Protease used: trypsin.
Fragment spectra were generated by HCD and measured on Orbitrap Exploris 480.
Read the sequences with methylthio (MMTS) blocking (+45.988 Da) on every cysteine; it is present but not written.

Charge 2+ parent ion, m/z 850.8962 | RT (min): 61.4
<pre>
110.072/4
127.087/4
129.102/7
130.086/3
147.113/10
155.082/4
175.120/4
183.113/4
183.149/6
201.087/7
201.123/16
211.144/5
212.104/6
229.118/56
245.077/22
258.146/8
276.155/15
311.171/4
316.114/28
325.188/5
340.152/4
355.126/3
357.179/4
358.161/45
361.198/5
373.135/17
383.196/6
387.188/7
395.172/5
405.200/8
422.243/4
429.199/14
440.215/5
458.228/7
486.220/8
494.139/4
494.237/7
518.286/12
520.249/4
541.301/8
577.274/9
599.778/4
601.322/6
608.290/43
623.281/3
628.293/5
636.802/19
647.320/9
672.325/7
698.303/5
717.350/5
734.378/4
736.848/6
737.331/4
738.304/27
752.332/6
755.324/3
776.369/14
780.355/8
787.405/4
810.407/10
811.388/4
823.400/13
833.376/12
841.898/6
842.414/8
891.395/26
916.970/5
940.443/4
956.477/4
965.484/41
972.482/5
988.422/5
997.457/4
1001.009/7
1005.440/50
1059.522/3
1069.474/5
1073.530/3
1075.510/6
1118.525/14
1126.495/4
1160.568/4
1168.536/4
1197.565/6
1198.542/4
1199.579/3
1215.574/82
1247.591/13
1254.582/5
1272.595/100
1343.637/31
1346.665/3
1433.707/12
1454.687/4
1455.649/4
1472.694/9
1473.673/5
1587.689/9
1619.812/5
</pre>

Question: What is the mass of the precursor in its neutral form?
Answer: Evaluating 2 × (m/z − 1.00728) gives 1699.778 Da.

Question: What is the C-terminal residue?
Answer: The residue is lysine (K).

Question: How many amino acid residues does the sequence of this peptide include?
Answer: It contains 15 residues.

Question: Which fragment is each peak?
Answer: y1 +K 147.113, y2 +E 276.155, y3 +E 405.200, y4 +L 518.286, y5 +E 647.320, y6 +E 776.369, y7 +D 891.395, y8 +N 1005.440, y9 +L 1118.525, y10 +P 1215.574, y10(2+) 608.290, y11 +G 1272.595, y11(2+) 636.802, y12 +A 1343.637, y12(2+) 672.325, y13 +E 1472.694, y13(2+) 736.848, y14 +D 1587.689, b2 +ID 229.118, b3 +E 358.161, b4 +A 429.199, b5 +G 486.220, b8 +PLN 810.407, y1-18 129.102, y1-17 130.086, y2-18 258.146, y3-18 387.188, y8-17 988.422, y10-18 1197.565, y10-17 1198.542, y10-17(2+) 599.778, y11-18 1254.582, y11-17(2+) 628.293, y13-17 1455.649, b3-18 340.152, a2 201.123, a5 458.228, parent-18(2+) 841.898, internal-GP-28 127.087, internal-GP 155.082, internal-PL-28 183.149, internal-EA 201.087, internal-PL 211.144, internal-DE 245.077, internal-DEA 316.114, internal-PLN 325.188, internal-DEAG 373.135, internal-PLND 440.215, internal-PLNDEE 698.303

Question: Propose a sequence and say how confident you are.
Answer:
1) IDEAGPLNDEELEEK, almost certain

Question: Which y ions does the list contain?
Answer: y1, y2, y3, y4, y5, y6, y7, y8, y9, y10, y11, y12, y13 and y14.

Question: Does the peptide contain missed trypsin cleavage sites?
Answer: None present.

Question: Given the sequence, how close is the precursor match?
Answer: The calculated value is m/z 850.8967, and the resulting error is -0.6 ppm.

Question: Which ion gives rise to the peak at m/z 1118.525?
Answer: The peak at m/z 1118.525 is y9: the last 9 residues (LNDEELEEK), charge 1+.